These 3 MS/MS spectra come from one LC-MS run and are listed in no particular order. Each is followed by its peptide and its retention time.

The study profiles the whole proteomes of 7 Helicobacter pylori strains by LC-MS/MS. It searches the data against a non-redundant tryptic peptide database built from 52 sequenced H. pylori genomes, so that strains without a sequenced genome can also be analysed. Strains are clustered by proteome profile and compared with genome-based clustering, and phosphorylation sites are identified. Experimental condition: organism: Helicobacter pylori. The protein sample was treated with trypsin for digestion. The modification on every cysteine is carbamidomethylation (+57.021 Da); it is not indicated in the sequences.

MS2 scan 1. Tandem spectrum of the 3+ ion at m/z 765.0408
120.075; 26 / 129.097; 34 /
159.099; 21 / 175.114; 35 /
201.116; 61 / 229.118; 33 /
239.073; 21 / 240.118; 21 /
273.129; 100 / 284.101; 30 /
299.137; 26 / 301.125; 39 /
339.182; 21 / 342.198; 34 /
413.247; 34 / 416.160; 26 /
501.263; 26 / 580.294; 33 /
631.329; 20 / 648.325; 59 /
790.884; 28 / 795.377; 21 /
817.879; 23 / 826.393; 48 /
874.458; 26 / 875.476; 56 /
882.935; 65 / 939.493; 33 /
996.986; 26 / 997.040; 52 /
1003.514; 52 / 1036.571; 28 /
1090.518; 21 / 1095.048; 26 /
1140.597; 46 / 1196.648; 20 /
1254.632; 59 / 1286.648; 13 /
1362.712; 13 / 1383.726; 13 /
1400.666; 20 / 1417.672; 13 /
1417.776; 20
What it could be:
#1 NWDILAYYNHQNIFYYR (prob. 0.99)
Peak identities: 175.114: y1 | 501.263: y3 | 648.325: y4 | 875.476: y6 | 1003.514: y7 | 1140.597: y8 | 1254.632: y9 | 1417.672: y10 | 790.884: y11^2 | 826.393: y12^2 | 882.935: y13^2 | 939.493: y14^2 | 996.986: y15^2 | 301.125: b2 | 416.160: b3 | 817.879: y12-17^2 | 874.458: y13-17^2 | 284.101: b2-17 | 1400.666: b11-18 | 273.129: a2 | 229.118: internal DI | 413.247: internal DILA
Retention time: 66.2 min

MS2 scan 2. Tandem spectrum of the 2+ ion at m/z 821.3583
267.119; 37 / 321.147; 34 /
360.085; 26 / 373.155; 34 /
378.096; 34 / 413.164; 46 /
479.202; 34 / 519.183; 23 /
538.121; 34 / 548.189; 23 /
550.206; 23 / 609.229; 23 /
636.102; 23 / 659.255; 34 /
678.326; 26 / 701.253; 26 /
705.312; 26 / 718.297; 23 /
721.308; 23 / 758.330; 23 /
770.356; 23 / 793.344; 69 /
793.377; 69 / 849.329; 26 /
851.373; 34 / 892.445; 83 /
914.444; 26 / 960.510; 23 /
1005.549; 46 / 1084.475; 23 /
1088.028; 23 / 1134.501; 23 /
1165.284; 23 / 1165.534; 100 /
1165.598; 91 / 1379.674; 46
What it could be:
#1 M(+15.99)DDVCLVSGIGCSGR (prob. 0.99)
Peak identities: 479.202: y4 | 793.377: y8 | 892.445: y9 | 1005.549: y10 | 1165.534: y11 | 1379.674: y13 | 378.096: b3 | 849.329: b7 | 519.183: y5-17 | 360.085: b3-18 | 413.164: b4-64
Retention time: 42.6 min

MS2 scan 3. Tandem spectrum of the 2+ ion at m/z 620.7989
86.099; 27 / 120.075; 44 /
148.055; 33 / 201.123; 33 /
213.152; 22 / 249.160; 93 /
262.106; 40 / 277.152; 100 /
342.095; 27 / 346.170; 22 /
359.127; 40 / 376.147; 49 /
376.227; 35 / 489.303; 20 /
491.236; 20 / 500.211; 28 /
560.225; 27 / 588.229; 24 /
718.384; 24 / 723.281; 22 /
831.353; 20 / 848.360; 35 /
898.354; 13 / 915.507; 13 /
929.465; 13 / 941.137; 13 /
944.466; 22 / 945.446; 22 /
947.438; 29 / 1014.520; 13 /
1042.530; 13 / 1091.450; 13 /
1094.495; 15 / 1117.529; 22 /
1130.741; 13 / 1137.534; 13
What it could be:
#1 YIVINDFNNE (prob. 0.99)
Peak identities: 148.055: y1 | 262.106: y2 | 376.147: y3 | 277.152: b2 | 376.227: b3 | 489.303: b4 | 718.384: b6 | 359.127: y3-17 | 848.360: y7-17 | 947.438: y8-17 | 249.160: a2 | 86.099: L/I immonium
Retention time: 51.0 min